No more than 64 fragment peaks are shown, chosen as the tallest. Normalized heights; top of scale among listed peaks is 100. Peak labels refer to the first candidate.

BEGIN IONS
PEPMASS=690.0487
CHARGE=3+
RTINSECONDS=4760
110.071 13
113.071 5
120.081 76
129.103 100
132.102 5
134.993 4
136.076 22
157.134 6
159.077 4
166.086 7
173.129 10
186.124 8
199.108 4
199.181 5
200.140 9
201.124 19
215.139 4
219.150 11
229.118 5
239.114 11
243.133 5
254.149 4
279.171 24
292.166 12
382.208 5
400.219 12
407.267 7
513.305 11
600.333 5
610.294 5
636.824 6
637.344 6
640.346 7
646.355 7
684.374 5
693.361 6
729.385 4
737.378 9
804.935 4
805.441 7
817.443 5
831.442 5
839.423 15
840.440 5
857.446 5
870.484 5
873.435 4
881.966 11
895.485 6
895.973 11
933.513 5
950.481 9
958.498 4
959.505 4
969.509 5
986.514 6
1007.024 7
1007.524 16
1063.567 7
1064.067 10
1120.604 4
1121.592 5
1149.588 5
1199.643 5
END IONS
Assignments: 132.102 = y(1) +I, 279.171 = y(2) +F, 407.267 = y(3) +K, 870.484 = y(15)++, 400.219 = b(4), 513.305 = b(5) +I, 600.333 = b(6) +S, 729.385 = b(7) +E, 857.446 = b(8) +Q, 958.498 = b(9) +T, 636.824 = b(12)++ +GKE, 693.361 = b(13)++ +L, 831.442 = b(15)++ +LY, 895.485 = b(16)++ +K, 382.208 = b(4)-H2O, 839.423 = b(8)-H2O, 684.374 = parent-NH3+++, 120.081 = imm(F), 136.076 = imm(Y), 959.505 = b(9) isotope
Proposed peptide: [Acetyl]-SAKAISEQTGKELLYKFI
Confidence in the match: confident
Bond coverage: 12 of 17; Taxon: Homo sapiens; Order taken from the database: S1-K3, G10-E12, L14-Y15

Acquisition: The study covers Escherichia coli and Homo sapiens. Experimental condition: strain: A549; material: cells. These are peptides measured without any protease digest. Fragment spectra were generated by HCD and measured on Orbitrap Exploris 480.